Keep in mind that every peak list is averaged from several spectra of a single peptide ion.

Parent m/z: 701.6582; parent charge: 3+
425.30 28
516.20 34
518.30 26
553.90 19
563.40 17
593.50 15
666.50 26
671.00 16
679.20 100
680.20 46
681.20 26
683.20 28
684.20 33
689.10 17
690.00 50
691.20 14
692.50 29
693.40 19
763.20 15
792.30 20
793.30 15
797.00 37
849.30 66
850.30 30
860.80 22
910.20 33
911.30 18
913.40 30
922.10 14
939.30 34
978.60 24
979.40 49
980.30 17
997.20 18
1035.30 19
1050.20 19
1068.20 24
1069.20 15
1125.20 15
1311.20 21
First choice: Q(pyro)TLGQHDFSAGEGLYTHMK
Probability: 99%
PTMs: cyclisation to pyroglutamate on Q1; Formula: C92H135N25O30S; Intensity explained: 63%; Protein: Aspartate--ammonia ligase (asnA, P00963); Residues: 79-97; Organism: Escherichia coli
Fragment matches:
425.30	y7(2+)
516.20	y4
518.30	y9(2+)
553.90	y10(2+)
563.40	b11(2+)
593.50	y16(3+)
671.00	y12(2+)
679.20	y5
680.20	y5 iso1
763.20	b7
792.30	y6
797.00	y14(2+)
849.30	y7
850.30	y7 iso1
860.80	y15(2+)
910.20	b8
911.30	b8 iso1
913.40	b17(2+)
978.60	y8 or b18(2+)
997.20	b9
1035.30	y9
1068.20	b10
1069.20	b10 iso1
1125.20	b11

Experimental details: The sample was obtained from Escherichia coli. Peptide fragmentation: CID. MS2 resolution: low (0.5 m/z tolerance).